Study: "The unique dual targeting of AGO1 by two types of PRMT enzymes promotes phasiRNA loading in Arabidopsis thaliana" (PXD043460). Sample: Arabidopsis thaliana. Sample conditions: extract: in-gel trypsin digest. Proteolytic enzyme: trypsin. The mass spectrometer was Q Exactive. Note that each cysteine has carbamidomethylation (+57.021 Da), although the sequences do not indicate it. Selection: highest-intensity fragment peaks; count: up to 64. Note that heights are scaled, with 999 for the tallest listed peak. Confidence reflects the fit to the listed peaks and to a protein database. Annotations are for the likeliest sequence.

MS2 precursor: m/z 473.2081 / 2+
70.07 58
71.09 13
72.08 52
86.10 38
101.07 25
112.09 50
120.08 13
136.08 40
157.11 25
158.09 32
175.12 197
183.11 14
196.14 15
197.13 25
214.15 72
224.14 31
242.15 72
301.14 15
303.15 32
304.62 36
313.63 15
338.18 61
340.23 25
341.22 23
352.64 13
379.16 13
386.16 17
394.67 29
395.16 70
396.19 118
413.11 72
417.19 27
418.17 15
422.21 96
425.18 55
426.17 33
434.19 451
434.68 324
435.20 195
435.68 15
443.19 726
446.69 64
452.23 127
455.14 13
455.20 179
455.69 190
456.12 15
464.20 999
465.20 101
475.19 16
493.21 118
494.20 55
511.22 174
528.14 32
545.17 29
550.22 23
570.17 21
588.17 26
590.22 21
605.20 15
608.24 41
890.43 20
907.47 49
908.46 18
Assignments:
175.12 y1 +R
338.18 y2 +Y
452.23 y3 +N
605.20 y4 +D[+37.9469]
352.64 y5(2+) +V
242.15 b2 +QL
341.22 b3 +V
494.20 b4 +D[+37.9469]
608.24 b5 +N
157.11 y1-H2O
158.09 y1-NH3
435.20 y3-NH3
588.17 y4-NH3
224.14 b2-H2O
590.22 b5-H2O
101.07 a1
214.15 a2
464.20 p-H2O(2+)
72.08 Imm-V
86.10 Imm-L/I
112.09 Imm-R-NH3
136.08 Imm-Y
Match: QLVDNYR and a calcium ion in place of two protons (+37.947 Da), position not fixed by the fragments
Confidence: good, 90%
Neutral mass: 944.402 Da